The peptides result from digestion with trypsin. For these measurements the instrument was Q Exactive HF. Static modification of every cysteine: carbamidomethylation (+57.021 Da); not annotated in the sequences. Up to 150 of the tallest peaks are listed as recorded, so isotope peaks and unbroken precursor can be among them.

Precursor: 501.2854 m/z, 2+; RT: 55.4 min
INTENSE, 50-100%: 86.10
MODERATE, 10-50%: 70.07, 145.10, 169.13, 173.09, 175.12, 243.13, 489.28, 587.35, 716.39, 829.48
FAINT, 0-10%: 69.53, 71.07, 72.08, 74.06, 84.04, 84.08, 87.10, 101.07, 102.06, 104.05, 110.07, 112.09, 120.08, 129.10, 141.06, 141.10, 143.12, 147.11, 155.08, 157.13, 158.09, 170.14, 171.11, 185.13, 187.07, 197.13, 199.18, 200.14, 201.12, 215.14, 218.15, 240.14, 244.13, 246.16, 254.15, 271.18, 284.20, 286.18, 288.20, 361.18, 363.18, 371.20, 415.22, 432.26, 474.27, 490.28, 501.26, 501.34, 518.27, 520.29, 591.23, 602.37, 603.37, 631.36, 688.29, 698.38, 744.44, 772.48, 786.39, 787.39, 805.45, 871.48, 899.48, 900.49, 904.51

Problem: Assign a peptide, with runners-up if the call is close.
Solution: TALEILGER (99%)

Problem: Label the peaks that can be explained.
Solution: y(1) = 175.12, y(3) = 361.18, y(4) = 474.27, y(5) = 587.35, y(6) = 716.39, y(7) = 829.48, b(2) = 173.09, b(3) = 286.18, b(4) = 415.22, y(1)-NH3 = 158.09, y(6)-H2O = 698.38, b(2)-H2O = 155.08, a(1) = 74.06, a(2) = 145.10, internal LG-CO = 143.12, internal AL-CO = 157.13, internal LG = 171.11, internal AL = 185.13, internal GE = 187.07, internal LE-CO = 215.14, internal LE = 243.13, internal ILG = 284.20, immonium E-H2O = 84.04, immonium L/I = 86.10, immonium E = 102.06, immonium R-NH3 = 112.09, immonium L/I+i = 87.10
Likely co-fragmented peptide: LRAQMEGLLGSGLR, charge 3, m/z 500.95; its peaks: y(2) = 288.20, y(4) = 432.26, y(5) = 489.28, y(6) = 602.37, b(7) = 786.39, b(8) = 899.48